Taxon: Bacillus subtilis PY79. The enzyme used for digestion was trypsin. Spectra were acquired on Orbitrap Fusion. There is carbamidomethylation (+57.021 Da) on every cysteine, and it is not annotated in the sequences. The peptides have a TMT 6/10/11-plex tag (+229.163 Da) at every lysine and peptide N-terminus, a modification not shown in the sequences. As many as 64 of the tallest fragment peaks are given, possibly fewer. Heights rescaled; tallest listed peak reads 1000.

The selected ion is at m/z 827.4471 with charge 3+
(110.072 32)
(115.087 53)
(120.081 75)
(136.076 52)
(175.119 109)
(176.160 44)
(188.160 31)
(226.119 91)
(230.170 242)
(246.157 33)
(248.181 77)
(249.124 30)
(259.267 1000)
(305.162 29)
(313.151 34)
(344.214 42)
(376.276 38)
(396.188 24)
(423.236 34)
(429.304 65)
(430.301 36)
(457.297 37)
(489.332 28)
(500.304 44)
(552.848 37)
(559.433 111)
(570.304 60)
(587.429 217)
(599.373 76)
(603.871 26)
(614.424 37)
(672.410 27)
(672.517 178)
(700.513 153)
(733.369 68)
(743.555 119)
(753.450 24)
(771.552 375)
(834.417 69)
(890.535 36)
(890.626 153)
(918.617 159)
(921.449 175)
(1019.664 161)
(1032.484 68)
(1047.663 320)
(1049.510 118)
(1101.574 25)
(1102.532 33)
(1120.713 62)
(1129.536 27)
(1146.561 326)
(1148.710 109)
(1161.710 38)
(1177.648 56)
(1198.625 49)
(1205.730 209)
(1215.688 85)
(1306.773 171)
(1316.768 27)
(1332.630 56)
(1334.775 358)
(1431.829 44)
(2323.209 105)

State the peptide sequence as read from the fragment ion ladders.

Neutral mass 2479.319 Da (precursor m/z 827.4471, 3+).

Starting from water plus a proton (19.018), the y series reads from the C-terminus:
y1 175.119: +156.101 = R
y3 423.236: +248.117 = perhaps F + T (order unknown)
y4 570.304: +147.068 = F
y5 733.369: +163.065 = Y
y6 834.417: +101.048 = T
y7 921.449: +87.032 = S
y8 1049.510: +128.061 = Q
y9 1146.561: +97.051 = P
y(n) 1332.630: +186.069 = perhaps W, or A + D, or E + G (order unknown)
Delta mass, final y ion to intact peptide (MH+): 1147.70 = a stretch of undetermined residues

b series (read from the N-terminus; start 1.007, a proton):
b1 587.429: +586.422 = K(+229.16) with the terminal +229.16
b2 700.513: +113.084 = L/I
b3 771.552: +71.039 = A
b4 918.617: +147.065 = F
b5 1047.663: +129.046 = E
b6 1148.710: +101.047 = T
b7 1205.730: +57.020 = G
b8 1334.775: +129.045 = E
b9 1431.829: +97.054 = P

The steps fix KLAFETGEPQSTYF<248.117>R, where a mass stands for residues that they leave open. L stands for leucine or isoleucine, which have the same mass.

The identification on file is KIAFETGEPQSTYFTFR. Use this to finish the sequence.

The gap of 248.117 is TF, calculated 248.116.
Total: 2479.315 Da calculated, 2479.319 Da from the precursor.

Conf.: confident
Peak labels:
771.552: b_3
1334.775: b_8
1146.561: y_9
1047.663: b_5
230.170: cleaved tag
587.429: b_1
1205.730: b_7
672.517: a_2
921.449: y_7
1306.773: a_8
1019.664: a_5
918.617: b_4
700.513: b_2
890.626: a_4
743.555: a_3
1049.510: y_8
559.433: a_1
1148.710: b_6
175.119: y_1
226.119: internal PQ
120.081: F immonium
834.417: y_6
733.369: y_5
1032.484: y_8-NH3
1120.713: a_6
570.304: y_4
1332.630: y_11
136.076: Y immonium
1431.829: b_9
313.151: internal PQS
423.236: y_3
249.124: internal FT
305.162: y_2-NH3
1316.768: b_8-H2O
1129.536: y_9-NH3